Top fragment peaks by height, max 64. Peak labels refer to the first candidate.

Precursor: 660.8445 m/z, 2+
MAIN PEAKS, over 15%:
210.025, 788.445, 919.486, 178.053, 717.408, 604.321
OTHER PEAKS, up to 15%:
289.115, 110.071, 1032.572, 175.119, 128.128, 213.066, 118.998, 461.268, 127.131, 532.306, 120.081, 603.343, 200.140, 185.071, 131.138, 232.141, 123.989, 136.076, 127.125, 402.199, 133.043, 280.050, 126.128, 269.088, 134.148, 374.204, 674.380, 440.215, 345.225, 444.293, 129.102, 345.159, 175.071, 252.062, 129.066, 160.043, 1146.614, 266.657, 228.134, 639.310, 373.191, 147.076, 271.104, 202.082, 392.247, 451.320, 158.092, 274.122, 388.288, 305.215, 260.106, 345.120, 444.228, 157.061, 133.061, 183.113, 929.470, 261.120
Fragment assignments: immonium C(cam) = 133.043, a2 = 147.076, b2-18 = 157.061, y1-17 = 158.092, b2 = 175.071, y1 = 175.119, y2 = 232.141, a3 = 261.120, b3-18 = 271.104, b3 = 289.115, internal-AIC[+57.0215] = 345.159, y3 = 345.225, internal-IC[+57.0215]V = 373.191, a4 = 374.204, b4 = 402.199, internal-AIC[+57.0215]V = 444.228, y4 = 444.293, y5 = 604.321, y6 = 717.408, y7 = 788.445, y8 = 919.486, y9 = 1032.572, y10 = 1146.614
Peptide candidates:
1) SSNLMAIC[+57.0215]VLGR (0.99)
Matched intensity: 41%; Backbone bonds with an ion: 10 of 11; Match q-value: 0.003; From protein: Insulin-degrading enzyme (Ide, Q9JHR7); Location: 250-261; Protein's organism: Mus musculus; Neutral mass: 1319.674 Da; Order not fixed by the main ion series: none

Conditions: Species listed for the study: Acyrthosiphon pisum and Mus musculus. The sample was digested using trypsin. The experiment used HCD for fragmentation.